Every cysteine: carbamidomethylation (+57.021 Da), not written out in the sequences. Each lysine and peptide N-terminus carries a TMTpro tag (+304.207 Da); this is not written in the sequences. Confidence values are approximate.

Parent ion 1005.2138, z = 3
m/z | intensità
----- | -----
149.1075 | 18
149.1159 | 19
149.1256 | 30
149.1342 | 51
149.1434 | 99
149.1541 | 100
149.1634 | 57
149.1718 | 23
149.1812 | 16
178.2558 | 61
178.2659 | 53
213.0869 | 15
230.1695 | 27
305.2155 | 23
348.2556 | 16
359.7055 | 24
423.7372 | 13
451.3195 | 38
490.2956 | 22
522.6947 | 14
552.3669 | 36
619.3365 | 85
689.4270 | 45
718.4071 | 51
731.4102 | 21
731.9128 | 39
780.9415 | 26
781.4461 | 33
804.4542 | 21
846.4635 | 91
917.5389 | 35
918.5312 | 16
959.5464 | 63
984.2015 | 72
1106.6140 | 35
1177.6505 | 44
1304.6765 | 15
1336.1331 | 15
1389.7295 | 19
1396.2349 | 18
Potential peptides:
#1 GGAEVQIFAPDVPQM[Oxidation]HVIDHTK: 0.90
Modifications: oxidation on M15
Monoisotopic mass: 3012.5988 Da
Mass error: +6.9 ppm
Cleavages seen: 13 of 21
Observed mass: 3012.620 Da
Order not shown by the fragments: G1-A3, P10-D11, V12-V17
What each peak is: [(305.2155, "intact tag"), (451.3195, "y1"), (490.2956, "b3"), (552.3669, "y2"), (619.3365, "b4"), (689.4270, "y3"), (718.4071, "b5"), (804.4542, "y4"), (846.4635, "b6"), (917.5389, "y5"), (959.5464, "b7"), (1106.6140, "b8"), (1177.6505, "b9"), (1389.7295, "b11")]

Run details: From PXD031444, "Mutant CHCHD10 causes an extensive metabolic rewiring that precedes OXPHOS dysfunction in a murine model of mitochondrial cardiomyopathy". Sampled organism(s): Mus musculus. The digesting enzyme was trypsin. MS2 spectra: HCD, acquired on Orbitrap Fusion Lumos.